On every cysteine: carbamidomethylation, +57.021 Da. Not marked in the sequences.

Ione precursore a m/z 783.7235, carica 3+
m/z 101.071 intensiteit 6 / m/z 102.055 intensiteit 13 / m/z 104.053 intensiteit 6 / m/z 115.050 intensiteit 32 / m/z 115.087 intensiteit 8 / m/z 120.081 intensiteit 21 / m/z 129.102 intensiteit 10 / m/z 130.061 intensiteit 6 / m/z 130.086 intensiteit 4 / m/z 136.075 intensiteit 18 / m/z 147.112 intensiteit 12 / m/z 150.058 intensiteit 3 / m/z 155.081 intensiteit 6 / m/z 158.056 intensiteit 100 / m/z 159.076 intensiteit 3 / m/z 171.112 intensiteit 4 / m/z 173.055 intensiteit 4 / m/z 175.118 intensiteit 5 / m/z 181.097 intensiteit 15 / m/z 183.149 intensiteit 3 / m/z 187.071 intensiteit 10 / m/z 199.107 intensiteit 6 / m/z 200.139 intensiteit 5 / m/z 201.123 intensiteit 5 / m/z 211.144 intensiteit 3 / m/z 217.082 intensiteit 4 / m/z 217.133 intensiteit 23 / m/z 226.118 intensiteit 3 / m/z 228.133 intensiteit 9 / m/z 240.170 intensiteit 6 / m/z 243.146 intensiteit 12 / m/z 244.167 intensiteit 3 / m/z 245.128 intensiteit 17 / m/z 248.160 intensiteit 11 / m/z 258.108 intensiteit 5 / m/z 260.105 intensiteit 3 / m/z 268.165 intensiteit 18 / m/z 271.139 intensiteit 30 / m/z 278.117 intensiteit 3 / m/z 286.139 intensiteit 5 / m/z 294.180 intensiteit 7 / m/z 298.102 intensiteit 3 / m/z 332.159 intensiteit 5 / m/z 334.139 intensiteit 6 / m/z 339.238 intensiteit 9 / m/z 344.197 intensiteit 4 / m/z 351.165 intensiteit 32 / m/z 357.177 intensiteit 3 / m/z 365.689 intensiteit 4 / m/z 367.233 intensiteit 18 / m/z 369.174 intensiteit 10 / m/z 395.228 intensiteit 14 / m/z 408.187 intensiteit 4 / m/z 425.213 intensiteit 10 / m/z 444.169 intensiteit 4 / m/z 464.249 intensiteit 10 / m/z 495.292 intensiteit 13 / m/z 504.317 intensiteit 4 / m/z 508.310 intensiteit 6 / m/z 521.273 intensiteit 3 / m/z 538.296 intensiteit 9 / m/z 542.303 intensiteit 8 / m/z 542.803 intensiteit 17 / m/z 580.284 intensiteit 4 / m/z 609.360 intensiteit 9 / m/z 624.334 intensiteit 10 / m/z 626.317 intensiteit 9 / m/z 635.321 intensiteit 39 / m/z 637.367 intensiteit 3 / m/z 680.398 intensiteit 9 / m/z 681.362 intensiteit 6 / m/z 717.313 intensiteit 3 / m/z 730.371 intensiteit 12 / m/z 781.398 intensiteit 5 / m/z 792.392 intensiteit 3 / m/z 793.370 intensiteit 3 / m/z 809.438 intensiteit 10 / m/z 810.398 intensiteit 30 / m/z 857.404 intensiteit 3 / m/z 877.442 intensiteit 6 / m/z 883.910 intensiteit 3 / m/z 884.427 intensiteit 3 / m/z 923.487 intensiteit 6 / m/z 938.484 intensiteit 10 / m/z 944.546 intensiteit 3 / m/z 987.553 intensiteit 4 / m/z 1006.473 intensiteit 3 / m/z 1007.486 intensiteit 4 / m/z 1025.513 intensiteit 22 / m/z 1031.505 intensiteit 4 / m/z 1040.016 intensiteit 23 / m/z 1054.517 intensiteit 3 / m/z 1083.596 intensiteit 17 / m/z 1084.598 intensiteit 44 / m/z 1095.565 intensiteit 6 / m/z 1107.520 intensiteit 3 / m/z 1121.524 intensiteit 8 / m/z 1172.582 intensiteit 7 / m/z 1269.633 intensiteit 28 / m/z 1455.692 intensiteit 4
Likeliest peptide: (+43.01)-NLPGLVQEGEPFSEEATLFTK
Match probability: 99%
Mods: carbamylation on the N-terminus
Protein: Staphylococcal nuclease domain-containing protein 1 (SND1, Q7KZF4)
Protein positions: 566-586
Measured neutral mass: 2348.149 Da
Annotated peaks:
147.112: y1
248.160: y2
395.228: y3
508.310: y4
609.360: y5
680.398: y6
809.438: y7
938.484: y8
1025.513: y9
1172.582: y10
1269.633: y11
635.321: y11(2+)
1455.692: y13
1040.016: y19(2+)
158.056: b1
271.139: b2
425.213: b4
538.296: b5
637.367: b6
129.102: y1-H2O
130.086: y1-NH3
626.317: y11-H2O(2+)
1031.505: y19-NH3(2+)
351.165: b3-NH3
408.187: b4-NH3
521.273: b5-NH3
877.442: b8-NH3
130.061: a1
243.146: a2
155.081: internal-PG
159.076: internal-EG-CO
171.112: internal-GL
183.149: internal-LP-CO
187.071: internal-EG
200.139: internal-VQ-CO
211.144: internal-LP
217.082: internal-SE
217.133: internal-PF-CO
228.133: internal-VQ
245.128: internal-PF
258.108: internal-QE
268.165: internal-LPG
332.159: internal-PFS
357.177: internal-VQE
367.233: internal-PGLV
444.169: internal-QEGE
495.292: internal-PGLVQ
624.334: internal-PGLVQE
101.071: Q immonium
102.055: E immonium
120.081: F immonium

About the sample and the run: The sample comes from Homo sapiens. Recorded for this sample: material: cell line; strain: 59M. Digestion was done with trypsin. Fragmentation used: HCD.